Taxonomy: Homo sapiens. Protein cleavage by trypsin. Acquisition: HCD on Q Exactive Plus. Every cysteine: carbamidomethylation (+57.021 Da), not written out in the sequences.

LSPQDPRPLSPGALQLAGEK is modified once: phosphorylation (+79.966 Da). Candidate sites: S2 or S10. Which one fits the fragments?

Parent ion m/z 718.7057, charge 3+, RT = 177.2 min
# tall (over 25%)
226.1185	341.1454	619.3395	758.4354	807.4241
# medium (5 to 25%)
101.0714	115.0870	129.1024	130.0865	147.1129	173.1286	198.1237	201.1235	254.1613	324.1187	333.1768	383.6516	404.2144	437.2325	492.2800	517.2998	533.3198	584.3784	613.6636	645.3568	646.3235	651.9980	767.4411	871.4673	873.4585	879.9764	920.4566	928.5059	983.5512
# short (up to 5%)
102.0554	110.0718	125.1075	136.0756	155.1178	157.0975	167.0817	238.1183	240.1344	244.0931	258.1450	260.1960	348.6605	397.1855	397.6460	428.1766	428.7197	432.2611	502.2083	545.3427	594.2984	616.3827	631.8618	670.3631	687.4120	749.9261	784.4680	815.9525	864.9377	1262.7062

The modification is on S10: LSPQDPRPLS(ph)PGALQLAGEK. With the modification on S10 there is a fit to b2 at 201.1235, y15++ at 807.4241 and y16++ at 864.9377; with it on S2 there is not.

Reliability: 0.99
What each peak is: 101.0714 immonium Q, 102.0554 immonium E, 129.1024 y1-H2O, 130.0865 y1-NH3, 147.1129 y1, 173.1286 a2, 198.1237 internal PQ-CO, 201.1235 b2, 226.1185 internal PQ, 244.0931 internal QD, 254.1613 internal PR, 258.1450 y2-H2O, 333.1768 y3, 341.1454 internal PQD, 404.2144 y4, 428.1766 internal SPQD, 437.2325 b8-H2O++, 492.2800 y10++, 517.2998 y5, 594.2984 internal PQDPR, 631.8618 y13-H3PO4++, 645.3568 y6, 651.9980 y18+++, 758.4354 y7, 807.4241 y15++, 815.9525 y16-H3PO4++, 864.9377 y16++, 873.4585 b8-H2O, 879.9764 y17-H3PO4++, 920.4566 y17-NH3++, 928.5059 y18-H3PO4++, 983.5512 y10, 1262.7062 y13-H3PO4